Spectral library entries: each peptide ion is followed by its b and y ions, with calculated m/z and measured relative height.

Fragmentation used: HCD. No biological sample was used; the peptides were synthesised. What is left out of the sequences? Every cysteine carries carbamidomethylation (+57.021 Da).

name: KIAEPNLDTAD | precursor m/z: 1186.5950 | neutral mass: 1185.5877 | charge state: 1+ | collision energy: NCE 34
(205.082, 3) [y2];
(242.186, 4) [b2];
(306.130, 7) [y3];
(313.223, 7) [b3];
(421.157, 5) [y4];
(442.266, 40) [b4];
(534.241, 13) [y5];
(539.319, 4) [b5];
(745.336, 100) [y7];
(766.446, 13) [b7];
(874.379, 5) [y8];
(881.473, 18) [b8];
(982.520, 5) [b9]

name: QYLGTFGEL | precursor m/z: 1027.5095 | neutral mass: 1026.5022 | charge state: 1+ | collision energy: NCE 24
(292.129, 13) [b2];
(405.213, 20) [b3];
(462.235, 11) [b4];
(465.234, 33) [y4];
(563.282, 39) [b5];
(566.282, 19) [y5];
(623.304, 53) [y6];
(710.351, 44) [b6];
(736.388, 100) [y7];
(767.372, 18) [b7];
(896.415, 61) [b8];
(899.451, 9) [y8]

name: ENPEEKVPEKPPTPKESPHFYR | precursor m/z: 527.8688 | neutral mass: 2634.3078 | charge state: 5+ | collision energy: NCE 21
(244.093, 51) [b2];
(387.533, 8) [y9+++];
(403.701, 3) [y6++];
(413.701, 6) [b7++];
(468.222, 3) [y7++];
(485.251, 8) [y3];
(485.917, 20) [y12+++];
(580.796, 9) [y9++];
(603.981, 100) [y15+++];
(637.004, 4) [y16+++];
(728.373, 10) [y12++];
(826.394, 3) [b7]

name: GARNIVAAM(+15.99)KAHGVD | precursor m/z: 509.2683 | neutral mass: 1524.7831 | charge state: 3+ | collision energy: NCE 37
(129.066, 3) [b2];
(134.045, 14) [y1];
(233.113, 6) [y2];
(256.651, 8) [b5++];
(285.167, 7) [b3];
(306.185, 7) [b6++];
(341.703, 6) [b7++];
(387.184, 3) [y7++];
(399.210, 38) [b4];
(427.194, 29) [y4];
(458.221, 4) [y9++];
(498.231, 9) [y5];
(512.294, 100) [b5];
(550.306, 3) [b11++];
(611.362, 36) [b6];
(618.835, 4) [b12++];
(626.326, 17) [y6];
(647.346, 13) [b13++];
(682.399, 31) [b7];
(753.437, 14) [b8];
(773.361, 7) [y7];
(844.398, 6) [y8];
(900.472, 4) [b9];
(915.435, 12) [y9]

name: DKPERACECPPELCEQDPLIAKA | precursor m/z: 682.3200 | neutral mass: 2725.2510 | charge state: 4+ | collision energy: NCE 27
(218.150, 24) [y2];
(244.129, 5) [b2];
(289.187, 39) [y3];
(306.708, 15) [y6++];
(341.182, 1) [b3];
(364.221, 2) [y7++];
(382.827, 3) [b9+++];
(402.271, 13) [y4];
(415.178, 4) [b10+++];
(428.250, 4) [y8++];
(447.529, 2) [b11+++];
(470.225, 1) [b4];
(490.543, 12) [b12+++];
(492.772, 2) [y9++];
(493.722, 1) [b8++];
(515.355, 3) [y5];
(528.238, 7) [b13+++];
(572.787, 8) [y10++];
(573.737, 36) [b9++];
(612.408, 45) [y6];
(622.263, 16) [b10++];
(624.596, 2) [b15+++];
(626.326, 2) [b5];
(629.329, 4) [y11++];
(667.282, 2) [b16+++];
(670.790, 6) [b11++];
(697.363, 2) [b6];
(705.624, 5) [b17+++];
(727.435, 23) [y7];
(735.311, 100) [b12++];
(737.975, 6) [b18+++];
(790.903, 2) [y14++];
(791.853, 63) [b13++];
(855.493, 18) [y8];
(871.868, 19) [b14++];
(936.390, 11) [b15++];
(984.536, 18) [y9];
(986.436, 1) [b8];
(1000.419, 3) [b16++];
(1057.932, 18) [b17++];
(1144.567, 9) [y10];
(1146.467, 5) [b9];
(1163.001, 12) [b19++];
(1257.651, 2) [y11]

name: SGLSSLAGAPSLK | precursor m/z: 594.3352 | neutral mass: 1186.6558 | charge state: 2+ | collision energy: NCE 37
(145.061, 7) [b2];
(147.113, 13) [y1];
(258.145, 21) [b3];
(260.197, 18) [y2];
(345.177, 7) [b4];
(347.229, 8) [y3];
(378.734, 1) [y8++];
(432.209, 2) [b5];
(444.282, 100) [y4];
(515.319, 9) [y5];
(545.293, 1) [b6];
(572.340, 34) [y6];
(643.377, 43) [y7];
(673.352, 3) [b8];
(756.461, 12) [y8];
(843.493, 13) [y9];
(930.525, 17) [y10];
(1043.609, 1) [y11]

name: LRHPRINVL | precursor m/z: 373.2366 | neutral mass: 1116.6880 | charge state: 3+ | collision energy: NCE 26
(132.102, 15) [y1];
(204.129, 2) [b3++];
(231.170, 1) [y2];
(270.192, 3) [b2];
(330.706, 3) [b5++];
(356.229, 1) [y6++];
(387.248, 1) [b6++];
(407.251, 2) [b3];
(444.270, 100) [b7++];
(493.804, 22) [b8++];
(502.809, 1) [y8++];
(711.451, 2) [y6];
(887.532, 1) [b7]

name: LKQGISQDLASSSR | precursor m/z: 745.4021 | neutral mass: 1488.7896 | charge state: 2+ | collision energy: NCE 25
(175.119, 5) [y1];
(242.186, 40) [b2];
(262.151, 10) [y2];
(349.183, 6) [y3];
(370.245, 34) [b3];
(427.266, 12) [b4];
(436.215, 27) [y4];
(507.252, 18) [y5];
(540.350, 22) [b5];
(620.336, 25) [y6];
(624.813, 51) [y12++];
(627.382, 8) [b6];
(688.860, 39) [y13++];
(735.363, 17) [y7];
(863.422, 11) [y8];
(870.468, 19) [b8];
(950.454, 100) [y9];
(983.552, 8) [b9];
(1054.589, 8) [b10];
(1063.538, 20) [y10];
(1120.559, 74) [y11];
(1248.618, 64) [y12]

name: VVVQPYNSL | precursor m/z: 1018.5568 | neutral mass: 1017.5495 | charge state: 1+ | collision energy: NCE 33
(199.144, 83) [b2];
(219.134, 7) [y2];
(298.213, 24) [b3];
(333.177, 22) [y3];
(426.271, 9) [b4];
(496.240, 8) [y4];
(593.293, 100) [y5]